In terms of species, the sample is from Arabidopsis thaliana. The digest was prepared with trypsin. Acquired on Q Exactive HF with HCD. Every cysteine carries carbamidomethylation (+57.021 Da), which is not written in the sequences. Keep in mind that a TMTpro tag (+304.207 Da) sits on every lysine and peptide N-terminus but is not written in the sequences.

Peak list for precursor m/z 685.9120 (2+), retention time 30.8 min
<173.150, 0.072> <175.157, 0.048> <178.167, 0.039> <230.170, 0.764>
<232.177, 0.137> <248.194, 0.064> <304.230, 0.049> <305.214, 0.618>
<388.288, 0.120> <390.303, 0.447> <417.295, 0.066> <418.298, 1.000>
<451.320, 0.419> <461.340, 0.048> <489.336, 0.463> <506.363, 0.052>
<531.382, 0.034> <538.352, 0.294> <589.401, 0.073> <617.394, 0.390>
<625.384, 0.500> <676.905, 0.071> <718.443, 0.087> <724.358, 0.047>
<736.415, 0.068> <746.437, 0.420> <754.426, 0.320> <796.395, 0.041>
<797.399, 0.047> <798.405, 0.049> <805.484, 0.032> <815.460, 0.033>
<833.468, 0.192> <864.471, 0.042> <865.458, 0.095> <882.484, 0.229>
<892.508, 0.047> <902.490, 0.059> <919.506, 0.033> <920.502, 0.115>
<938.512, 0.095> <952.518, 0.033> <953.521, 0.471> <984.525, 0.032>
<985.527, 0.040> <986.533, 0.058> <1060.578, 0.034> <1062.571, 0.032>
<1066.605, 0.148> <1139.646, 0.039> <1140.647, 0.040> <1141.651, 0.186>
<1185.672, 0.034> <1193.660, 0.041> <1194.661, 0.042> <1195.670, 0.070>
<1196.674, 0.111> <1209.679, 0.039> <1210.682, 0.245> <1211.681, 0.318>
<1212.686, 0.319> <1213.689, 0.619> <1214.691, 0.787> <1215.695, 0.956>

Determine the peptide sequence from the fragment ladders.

Precursor neutral mass is 1369.809 Da (m/z 685.9120, charge state 2+).

The y ions, taken from the C-terminus, build up from water plus a proton (19.018):
y1 451.320: +432.302 = K(+304.21)
y2 538.352: +87.032 = S
y3 625.384: +87.032 = S
y4 754.426: +129.042 = E
y5 882.484: +128.058 = Q
y6 953.521: +71.037 = A
Subtracting the last y ion from MH+: 417.30 = L/I with the terminal +304.21

b ladder (N-terminus first), start = proton (1.007):
b1 418.298: +417.291 = L/I with the terminal +304.21
b2 489.336: +71.038 = A
b3 617.394: +128.058 = Q
b4 746.437: +129.043 = E
b5 833.468: +87.031 = S
b6 920.502: +87.034 = S
Subtracting water and the last b ion from MH+: 432.30 = K(+304.21)

The peptide matched here is LAQESSK; its mass is calculated as 1369.806 Da. Telling L from I takes more than these masses.

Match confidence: 0.99
Annotated peaks: 305.214 is tag ion, 390.303 is a1, 418.298 is b1, 451.320 is y1, 461.340 is a2, 489.336 is b2, 538.352 is y2, 589.401 is a3, 617.394 is b3, 625.384 is y3, 676.905 is p-H2O^2, 718.443 is a4, 736.415 is y4-H2O, 746.437 is b4, 754.426 is y4, 815.460 is b5-H2O, 833.468 is b5, 864.471 is y5-H2O, 865.458 is y5-NH3, 882.484 is y5, 892.508 is a6, 902.490 is b6-H2O, 920.502 is b6, 953.521 is y6